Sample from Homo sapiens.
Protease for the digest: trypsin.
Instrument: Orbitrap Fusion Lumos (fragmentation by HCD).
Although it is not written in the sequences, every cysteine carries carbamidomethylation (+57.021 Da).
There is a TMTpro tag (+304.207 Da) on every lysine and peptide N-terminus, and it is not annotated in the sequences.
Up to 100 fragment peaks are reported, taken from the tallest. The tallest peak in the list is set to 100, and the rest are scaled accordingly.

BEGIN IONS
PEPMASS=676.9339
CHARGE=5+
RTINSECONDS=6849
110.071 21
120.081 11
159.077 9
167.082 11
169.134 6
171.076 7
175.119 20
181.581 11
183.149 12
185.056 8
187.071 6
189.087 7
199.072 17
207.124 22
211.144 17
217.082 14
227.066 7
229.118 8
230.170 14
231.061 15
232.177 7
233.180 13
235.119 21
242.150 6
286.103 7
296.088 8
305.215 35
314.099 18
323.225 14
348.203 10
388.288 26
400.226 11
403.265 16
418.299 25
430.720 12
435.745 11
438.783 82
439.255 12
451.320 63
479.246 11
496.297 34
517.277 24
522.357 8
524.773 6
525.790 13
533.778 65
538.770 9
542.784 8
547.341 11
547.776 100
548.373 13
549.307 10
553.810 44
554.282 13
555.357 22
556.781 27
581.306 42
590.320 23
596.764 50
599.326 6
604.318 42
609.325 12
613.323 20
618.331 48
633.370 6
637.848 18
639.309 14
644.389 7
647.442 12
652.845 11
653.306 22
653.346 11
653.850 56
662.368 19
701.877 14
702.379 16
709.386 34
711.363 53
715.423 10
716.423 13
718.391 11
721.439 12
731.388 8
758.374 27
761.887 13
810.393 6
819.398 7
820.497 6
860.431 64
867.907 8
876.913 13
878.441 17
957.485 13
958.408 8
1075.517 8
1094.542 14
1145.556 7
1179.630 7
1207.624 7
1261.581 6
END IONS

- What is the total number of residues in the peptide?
  Residue count: 24.

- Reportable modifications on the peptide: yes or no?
  Yes, this peptide carries phosphorylation on S4.

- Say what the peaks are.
  * 175.119 = y1 +R
* 403.265 = y4^2+ +PTK
* 438.783 = y5^2+ +A
* 496.297 = y6^2+ +D
* 553.810 = y7^2+ +D
* 618.331 = y8^2+ +E
* 653.850 = y9^2+ +A
* 711.363 = y10^2+ +D
* 761.887 = y11^2+ +T
* 819.398 = y12^2+ +D
* 876.913 = y13^2+ +D
* 418.299 = b1 +I
* 547.341 = b2 +E
* 662.368 = b3 +D
* 958.408 = b5 +S[+79.9663]E
* 596.764 = b7^2+ +PH
* 653.306 = b8^2+ +I
* 758.374 = b10^2+ +PL
* 609.325 = y8-H2O^2+
* 810.393 = y12-H2O^2+
* 867.907 = y13-H2O^2+
* 731.388 = b4-H3PO4
* 860.431 = b5-H3PO4
* 957.485 = b6-H3PO4
* 1094.542 = b7-H3PO4
* 547.776 = b7-H3PO4^2+
* 1207.624 = b8-H3PO4
* 604.318 = b8-H3PO4^2+
* 652.845 = b9-H3PO4^2+
* 709.386 = b10-H3PO4^2+
* 159.077 = internal DA-CO
* 183.149 = internal IP-CO
* 187.071 = internal DA
* 189.087 = internal DT-CO
* 199.072 = internal DT-H2O
* 207.124 = internal PH-CO
* 211.144 = internal IP
* 217.082 = internal DT
* 229.118 = internal ID
* 231.061 = internal DD
* 235.119 = internal PH
* 348.203 = internal PHI
* 439.255 = internal PLID
* 554.282 = internal PLIDD
* 110.071 = H immonium
* 305.215 = intact tag
* 653.346 = b9-H3PO4^2+ isotope

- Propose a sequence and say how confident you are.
  IEDS[+79.9663]EPHIPLIDDTDAEDDAPTKR (99%)

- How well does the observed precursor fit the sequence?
  Referenced to the computed m/z of 676.9336, the error is +0.4 ppm.